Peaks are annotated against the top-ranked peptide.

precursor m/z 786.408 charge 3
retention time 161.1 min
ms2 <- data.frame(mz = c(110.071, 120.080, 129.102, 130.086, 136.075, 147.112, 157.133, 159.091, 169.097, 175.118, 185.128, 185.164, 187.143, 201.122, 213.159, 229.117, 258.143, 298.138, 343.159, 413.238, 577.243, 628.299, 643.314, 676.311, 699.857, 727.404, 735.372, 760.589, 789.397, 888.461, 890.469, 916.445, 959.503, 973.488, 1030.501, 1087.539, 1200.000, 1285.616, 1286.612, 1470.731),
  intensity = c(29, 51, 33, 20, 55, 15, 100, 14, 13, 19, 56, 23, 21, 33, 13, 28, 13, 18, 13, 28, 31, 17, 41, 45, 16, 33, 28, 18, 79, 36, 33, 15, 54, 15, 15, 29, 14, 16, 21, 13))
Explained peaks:
y(1) +K 147.112
y(5) 577.243
y(6) +V 676.311
y(7) +I 789.397
y(8) +V 888.461
y(9) +A 959.503
y(17)²⁺ 916.445
y(19)²⁺ +DI 1030.501
b(2) +AI 185.128
b(4) +LD 413.238
b(12) 1285.616
b(12)²⁺ 643.314
b(13)²⁺ +L 699.857
b(14)²⁺ +A 735.372
y(1)-H2O 129.102
y(1)-NH3 130.086
y(2)-H2O 258.143
a(2) 157.133
VI-CO internal 185.164
IS internal 201.122
VI internal 213.159
LD internal 229.117
NDL internal 343.159
b(12)+i 1286.612
Sequences that fit:
1) AILDISEADKNDLAVIVDDAEK (confidence 0.99)
Mods: none; Formula: C101H169N25O39; Calculated monoisotopic mass: 2356.2010 Da; Bonds covered: 11 of 21; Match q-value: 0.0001; Precursor neutral mass: 2356.202 Da

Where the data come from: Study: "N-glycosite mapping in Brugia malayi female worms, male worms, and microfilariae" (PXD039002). Taxon: Brugia malayi. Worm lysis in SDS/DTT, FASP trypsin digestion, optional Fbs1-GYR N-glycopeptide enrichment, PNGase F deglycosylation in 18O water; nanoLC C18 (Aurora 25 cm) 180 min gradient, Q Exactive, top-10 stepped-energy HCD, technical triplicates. The sample: material: whole worms; time: adult male; treatment: PNGase F deglycosylation in 18O water; extract: total tryptic peptides (no enrichment). The peptides result from digestion with trypsin. MS/MS acquired on Q Exactive.